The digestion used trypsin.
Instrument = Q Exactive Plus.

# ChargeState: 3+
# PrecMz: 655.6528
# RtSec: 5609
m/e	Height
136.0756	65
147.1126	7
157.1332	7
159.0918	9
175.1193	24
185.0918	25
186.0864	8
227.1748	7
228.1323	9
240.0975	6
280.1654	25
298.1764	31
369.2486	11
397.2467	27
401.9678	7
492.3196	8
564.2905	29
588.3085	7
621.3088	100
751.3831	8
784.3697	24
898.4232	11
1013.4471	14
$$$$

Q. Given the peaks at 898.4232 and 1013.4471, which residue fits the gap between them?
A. The two peaks differ by 115.0239; this matches aspartate (D), residue mass 115.0269.

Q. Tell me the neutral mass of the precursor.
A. (m/z − 1.00728) × 3 = 1963.937 Da.

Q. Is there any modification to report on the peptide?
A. No reportable modification.

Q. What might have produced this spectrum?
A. PSIVLGQEQDNYGGGFQR
Match confidence: near certain

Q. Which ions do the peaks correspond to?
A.
* 175.1193 = y1 +R
* 564.2905 = y5
* 621.3088 = y6 +G
* 784.3697 = y7 +Y
* 898.4232 = y8 +N
* 1013.4471 = y9 +D
* 185.0918 = b2 +PS
* 298.1764 = b3 +I
* 397.2467 = b4 +V
* 280.1654 = b3-18
* 492.3196 = b5-18
* 369.2486 = a4
* 186.0864 = int. GQ
* 136.0756 = imm. Y